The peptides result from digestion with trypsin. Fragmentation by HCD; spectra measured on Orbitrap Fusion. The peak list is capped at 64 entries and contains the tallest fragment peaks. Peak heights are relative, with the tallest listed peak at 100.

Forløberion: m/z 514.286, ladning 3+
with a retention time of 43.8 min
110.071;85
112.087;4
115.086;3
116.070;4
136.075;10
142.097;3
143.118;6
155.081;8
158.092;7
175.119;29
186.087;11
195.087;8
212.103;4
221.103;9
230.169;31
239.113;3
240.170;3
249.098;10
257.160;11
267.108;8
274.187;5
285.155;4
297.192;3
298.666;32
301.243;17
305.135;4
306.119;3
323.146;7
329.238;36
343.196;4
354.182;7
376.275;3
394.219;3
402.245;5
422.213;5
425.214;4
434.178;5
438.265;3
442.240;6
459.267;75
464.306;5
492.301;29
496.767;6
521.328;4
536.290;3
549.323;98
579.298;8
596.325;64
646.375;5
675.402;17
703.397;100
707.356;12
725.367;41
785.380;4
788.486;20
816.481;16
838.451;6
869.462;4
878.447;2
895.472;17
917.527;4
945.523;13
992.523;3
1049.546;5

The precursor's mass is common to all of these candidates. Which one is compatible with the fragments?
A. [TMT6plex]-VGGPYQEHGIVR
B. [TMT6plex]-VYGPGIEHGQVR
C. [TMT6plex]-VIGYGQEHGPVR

[TMT6plex]-VYGPGIEHGQVR, candidate B.

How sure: confident, 99%
Explained peaks: 703.397 b5 | 549.323 b3 | 110.071 immonium H | 459.267 y4 | 596.325 y5 | 725.367 y6 | 329.238 b1 | 298.666 y5++ | 230.169 whole tag | 492.301 b2 | 175.119 y1 | 788.486 a6 | 675.402 a5 | 301.243 a1 | 895.472 y8 | 816.481 b6 | 945.523 b7 | 707.356 y6-H2O | 186.087 internal GQ | 257.160 y2-NH3 | 136.075 immonium Y | 249.098 internal EH-H2O | 579.298 y5-NH3 | 267.108 internal EH | 195.087 internal HG | 155.081 internal GP | 158.092 y1-NH3 | 354.182 y6-H2O++ | 323.146 internal HGQ | 442.240 y4-NH3 | 838.451 y7 | 496.767 y9++ | 402.245 y3 | 464.306 a2 | 1049.546 y10 | 422.213 internal HGQV | 274.187 y2 | 646.375 b4 | 917.527 a7 | 285.155 internal GQV | 112.087 immonium R-NH3 | 521.328 a3 | 212.103 internal GPG | 992.523 y9 | 239.113 internal EH-CO | 878.447 y8-NH3